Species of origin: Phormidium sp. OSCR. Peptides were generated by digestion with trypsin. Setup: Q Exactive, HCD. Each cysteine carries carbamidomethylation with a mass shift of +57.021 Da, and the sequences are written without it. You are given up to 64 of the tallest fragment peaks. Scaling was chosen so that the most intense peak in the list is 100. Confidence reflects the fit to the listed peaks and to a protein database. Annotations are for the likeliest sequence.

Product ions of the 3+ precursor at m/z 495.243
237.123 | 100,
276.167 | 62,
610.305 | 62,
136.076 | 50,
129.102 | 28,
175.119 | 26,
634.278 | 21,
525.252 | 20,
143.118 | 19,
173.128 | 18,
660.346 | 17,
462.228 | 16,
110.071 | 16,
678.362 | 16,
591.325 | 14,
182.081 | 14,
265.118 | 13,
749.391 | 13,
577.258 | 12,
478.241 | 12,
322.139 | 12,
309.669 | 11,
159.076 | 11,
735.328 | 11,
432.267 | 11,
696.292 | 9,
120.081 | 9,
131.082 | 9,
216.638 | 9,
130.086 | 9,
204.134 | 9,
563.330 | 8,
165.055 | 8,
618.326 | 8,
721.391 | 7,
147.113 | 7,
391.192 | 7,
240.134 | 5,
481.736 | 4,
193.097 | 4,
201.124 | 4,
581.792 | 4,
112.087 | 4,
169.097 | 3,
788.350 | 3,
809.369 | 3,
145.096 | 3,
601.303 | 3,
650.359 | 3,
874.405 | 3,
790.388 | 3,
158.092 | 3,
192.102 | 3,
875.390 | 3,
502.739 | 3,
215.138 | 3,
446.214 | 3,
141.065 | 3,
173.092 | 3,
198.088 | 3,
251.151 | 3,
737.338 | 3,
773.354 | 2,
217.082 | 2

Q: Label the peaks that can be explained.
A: 175.119: y1; 276.167: y2; 391.192: y3; 462.228: y4; 577.258: y5; 634.278: y6; 735.328: y7; 478.241: b4; 591.325: b5; 678.362: b6; 749.391: b7; 158.092: y1-NH3; 788.350: y8-H2O; 875.390: y9-H2O; 660.346: b6-H2O; 502.739: b10-H2O++; 563.330: a5; 650.359: a6; 322.139: internal TYG; 112.087: R-NH3 immonium; 136.076: Y immonium

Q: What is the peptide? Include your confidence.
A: RTYGLSATGDADTR (0.99)

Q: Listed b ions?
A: b4, b5, b6 and b7.

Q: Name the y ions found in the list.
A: y1, y2, y3, y4, y5, y6 and y7.

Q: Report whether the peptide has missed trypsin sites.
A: Missed after R1; count 1.